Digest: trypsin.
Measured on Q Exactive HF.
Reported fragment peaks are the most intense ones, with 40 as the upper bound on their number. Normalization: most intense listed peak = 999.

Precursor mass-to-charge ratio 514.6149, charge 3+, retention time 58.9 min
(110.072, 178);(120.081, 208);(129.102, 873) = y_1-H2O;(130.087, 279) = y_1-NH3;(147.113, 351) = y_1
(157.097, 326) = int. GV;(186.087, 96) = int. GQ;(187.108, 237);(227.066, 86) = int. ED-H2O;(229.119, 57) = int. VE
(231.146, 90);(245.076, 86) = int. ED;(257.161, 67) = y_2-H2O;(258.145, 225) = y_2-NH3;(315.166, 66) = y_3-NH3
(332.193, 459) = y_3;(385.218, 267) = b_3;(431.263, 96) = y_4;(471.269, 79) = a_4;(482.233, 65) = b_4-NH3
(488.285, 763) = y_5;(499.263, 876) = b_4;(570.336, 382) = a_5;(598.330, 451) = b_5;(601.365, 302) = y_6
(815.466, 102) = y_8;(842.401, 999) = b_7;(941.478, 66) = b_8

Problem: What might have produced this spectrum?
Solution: RVENVEDVLGVGQK [99%]

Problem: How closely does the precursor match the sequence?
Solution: Theoretical m/z 514.6142; mass error +1.3 ppm.

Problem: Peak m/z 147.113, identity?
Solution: It is y_1 at m/z 147.113: the last residue (K), charge 1+.

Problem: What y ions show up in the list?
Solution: y1, y3, y4, y5, y6 and y8.